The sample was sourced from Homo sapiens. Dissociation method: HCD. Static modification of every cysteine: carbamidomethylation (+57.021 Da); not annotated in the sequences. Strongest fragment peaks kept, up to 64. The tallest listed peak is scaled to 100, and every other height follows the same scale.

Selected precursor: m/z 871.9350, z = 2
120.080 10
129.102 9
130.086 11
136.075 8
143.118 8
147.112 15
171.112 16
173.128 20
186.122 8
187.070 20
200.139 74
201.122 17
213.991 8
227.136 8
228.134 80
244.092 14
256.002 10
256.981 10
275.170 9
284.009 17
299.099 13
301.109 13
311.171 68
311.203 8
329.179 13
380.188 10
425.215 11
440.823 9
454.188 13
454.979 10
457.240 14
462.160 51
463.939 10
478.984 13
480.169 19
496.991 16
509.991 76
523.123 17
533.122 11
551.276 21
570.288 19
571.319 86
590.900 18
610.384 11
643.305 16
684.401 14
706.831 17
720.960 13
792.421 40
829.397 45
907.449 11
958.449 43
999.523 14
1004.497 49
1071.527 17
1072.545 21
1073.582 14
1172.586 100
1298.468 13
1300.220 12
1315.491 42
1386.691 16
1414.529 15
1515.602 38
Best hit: GLGENVTIESVADYFK picked at isotope +1 (0.90)
Modified residues: none | Calculated mass: 1740.8570 Da | Intensity explained: 34% | Backbone bonds with an ion: 9 of 15 | Stretches of unproven order: G1-L2, E4-V6, S10-V11, A12-D13, Y14-F15
Marked peaks:
mz,ion
1172.586,y(10)
228.134,b(3)
200.139,a(3)
829.397,y(7)
958.449,y(8)
570.288,b(6)
1071.527,y(9)
171.112,b(2)
643.305,y(5)
147.112,y(1)
457.240,y(3)
454.188,b(5)-17
130.086,y(1)-17
120.080,immonium F
129.102,y(1)-18
136.075,immonium Y
143.118,a(2)